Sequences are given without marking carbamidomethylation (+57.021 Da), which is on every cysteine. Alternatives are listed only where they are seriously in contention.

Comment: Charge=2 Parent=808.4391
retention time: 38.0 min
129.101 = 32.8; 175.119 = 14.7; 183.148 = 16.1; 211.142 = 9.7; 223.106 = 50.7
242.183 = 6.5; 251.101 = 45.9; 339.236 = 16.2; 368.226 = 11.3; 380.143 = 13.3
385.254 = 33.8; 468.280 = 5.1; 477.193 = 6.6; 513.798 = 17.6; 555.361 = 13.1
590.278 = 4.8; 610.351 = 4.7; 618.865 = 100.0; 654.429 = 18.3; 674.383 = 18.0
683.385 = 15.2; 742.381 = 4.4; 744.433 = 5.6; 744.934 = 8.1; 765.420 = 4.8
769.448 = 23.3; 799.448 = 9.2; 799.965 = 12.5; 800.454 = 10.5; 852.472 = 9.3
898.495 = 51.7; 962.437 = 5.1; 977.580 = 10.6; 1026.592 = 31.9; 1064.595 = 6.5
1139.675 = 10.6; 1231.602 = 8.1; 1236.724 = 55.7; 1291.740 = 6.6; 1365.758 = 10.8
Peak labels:
y1	175.119
y3	385.254
y5	555.361
y6	654.429
y7	769.448
y8	898.495
y9	1026.592
y9++	513.798
y10	1139.675
y11	1236.724
y11++	618.865
y12	1365.758
y12++	683.385
b2	251.101
b3	380.143
b4	477.193
b5	590.278
b8	962.437
b11	1231.602
y3-NH3	368.226
y11-NH3++	610.351
y12-H2O++	674.383
a2	223.106
int(PL-CO)	183.148
int(PL)	211.142
int(LK)	242.183
int(PLK)	339.236
int(EPLK)	468.280
Top hit: SYEPLKEDVAVPIR - near certain, 99%
Modifications: none
Molecular formula: C73H118N18O23
Cleavages seen: 10 of 13
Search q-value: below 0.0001
Taxon: Caenorhabditis elegans
Residues whose order the peaks leave open: S1-Y2, A10-V11, P12-I13

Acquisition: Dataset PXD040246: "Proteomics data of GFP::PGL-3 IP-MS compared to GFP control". The biological material was derived from Caenorhabditis elegans. Sample details: material: embryos; treatment: heat stress (26 °C); extract: GFP-Trap immunoprecipitation. Peptides were generated by digestion with trypsin. Acquisition details: instrument Orbitrap Exploris 480, fragmentation HCD.